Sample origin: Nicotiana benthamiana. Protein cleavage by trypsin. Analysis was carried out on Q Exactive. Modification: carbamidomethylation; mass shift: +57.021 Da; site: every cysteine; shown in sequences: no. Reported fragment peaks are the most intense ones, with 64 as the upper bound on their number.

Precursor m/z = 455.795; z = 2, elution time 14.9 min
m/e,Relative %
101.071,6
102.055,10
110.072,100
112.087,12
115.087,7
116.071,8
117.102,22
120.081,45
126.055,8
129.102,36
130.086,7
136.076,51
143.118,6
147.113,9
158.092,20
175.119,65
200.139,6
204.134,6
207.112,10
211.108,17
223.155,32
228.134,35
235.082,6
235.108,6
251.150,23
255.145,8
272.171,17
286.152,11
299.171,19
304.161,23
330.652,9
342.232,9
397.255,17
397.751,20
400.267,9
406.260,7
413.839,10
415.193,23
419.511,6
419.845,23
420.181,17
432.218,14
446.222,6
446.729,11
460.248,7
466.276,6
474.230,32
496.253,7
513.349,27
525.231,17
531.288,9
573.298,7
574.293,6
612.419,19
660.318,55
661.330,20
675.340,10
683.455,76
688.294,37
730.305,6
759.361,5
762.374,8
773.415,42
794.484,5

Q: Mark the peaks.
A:
m/z 175.119: y1 +R
m/z 272.171: y2 +P
m/z 400.267: y3 +K
m/z 513.349: y4 +L
m/z 612.419: y5 +V
m/z 683.455: y6 +A
m/z 342.232: y6(2+)
m/z 406.260: y7(2+) +Q
m/z 228.134: b2 +VQ
m/z 299.171: b3 +A
m/z 158.092: y1-NH3
m/z 255.145: y2-NH3
m/z 794.484: y7-NH3
m/z 397.751: y7-NH3(2+)
m/z 211.108: b2-NH3
m/z 200.139: a2
m/z 101.071: immonium Q
m/z 112.087: immonium R-NH3

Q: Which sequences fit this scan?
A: VQAVLKPR
How sure: 0.99
Lower-ranked matches: none close
Likely also present: FSTNTSPR/2 at m/z 455.23, with b2 235.108, y4 460.248, y5 574.293, y6 675.340, y7 762.374